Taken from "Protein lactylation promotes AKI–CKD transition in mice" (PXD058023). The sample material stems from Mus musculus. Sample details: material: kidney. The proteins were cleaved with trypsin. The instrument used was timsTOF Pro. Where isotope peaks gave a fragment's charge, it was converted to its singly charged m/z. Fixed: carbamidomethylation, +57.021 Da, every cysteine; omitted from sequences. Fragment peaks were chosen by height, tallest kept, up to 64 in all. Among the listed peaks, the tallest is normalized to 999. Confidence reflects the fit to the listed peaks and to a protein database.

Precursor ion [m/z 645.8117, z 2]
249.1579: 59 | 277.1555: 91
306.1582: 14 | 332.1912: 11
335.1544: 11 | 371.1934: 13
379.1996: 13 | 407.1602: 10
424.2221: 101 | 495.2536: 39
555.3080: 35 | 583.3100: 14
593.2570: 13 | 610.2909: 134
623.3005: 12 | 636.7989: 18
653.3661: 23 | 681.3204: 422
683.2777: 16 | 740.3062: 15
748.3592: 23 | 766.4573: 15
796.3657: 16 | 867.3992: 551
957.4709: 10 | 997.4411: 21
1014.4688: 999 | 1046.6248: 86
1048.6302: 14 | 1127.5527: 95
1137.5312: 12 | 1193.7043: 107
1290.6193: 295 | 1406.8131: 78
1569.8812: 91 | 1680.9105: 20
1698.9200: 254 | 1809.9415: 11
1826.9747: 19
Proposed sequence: YLFWADYGQK
Chance of being right: 0.99
Other contenders: none
Theoretical neutral mass: 1289.6081 Da; Protein: Low-density lipoprotein receptor-related protein 2 (Lrp2, A2ARV4); Organism: Mus musculus; Measured neutral mass: 1289.609 Da; Order taken from the database: A5-D6, G8-K10
Ion assignments:
y3 +GQK 332.1912
y4 +Y 495.2536
y6 +AD 681.3204
y7 +W 867.3992
y8 +F 1014.4688
y9 +L 1127.5527
b2 +YL 277.1555
b3 +F 424.2221
b6 +WAD 796.3657
y5-NH3 593.2570
y8-NH3 997.4411
a2 249.1579
precursor-H2O(2+) 636.7989
precursor 1290.6193